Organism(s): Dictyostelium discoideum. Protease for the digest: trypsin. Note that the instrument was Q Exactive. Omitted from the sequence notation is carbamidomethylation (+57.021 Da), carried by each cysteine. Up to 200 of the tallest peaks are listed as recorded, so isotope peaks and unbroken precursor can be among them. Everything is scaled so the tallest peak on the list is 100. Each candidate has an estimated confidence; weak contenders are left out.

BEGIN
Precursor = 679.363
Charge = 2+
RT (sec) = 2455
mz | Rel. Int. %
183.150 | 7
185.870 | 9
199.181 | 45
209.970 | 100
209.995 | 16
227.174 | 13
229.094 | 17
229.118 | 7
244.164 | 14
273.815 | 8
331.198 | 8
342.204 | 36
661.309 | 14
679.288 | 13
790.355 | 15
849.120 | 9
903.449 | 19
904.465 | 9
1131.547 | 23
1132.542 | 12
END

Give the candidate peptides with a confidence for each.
{"IIDLLESNESPK": "near certain, 99%"}

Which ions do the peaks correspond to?
244.164 (y2 +PK) | 331.198 (y3 +S) | 661.309 (y6 +SNE) | 790.355 (y7 +E) | 903.449 (y8 +L) | 1131.547 (y10 +DL) | 227.174 (b2 +II) | 342.204 (b3 +D) | 199.181 (a2) | 229.118 (int(ID)) | 1132.542 (y10 isotope)

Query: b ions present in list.
b2 and b3.

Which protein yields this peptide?
Saposin B domain-containing protein (DDB_G0269616, B0G0Z4), residues 92 to 103.

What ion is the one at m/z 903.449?
The signal at m/z 903.449 corresponds to y8, namely the last 8 residues (LESNESPK), charge 1+.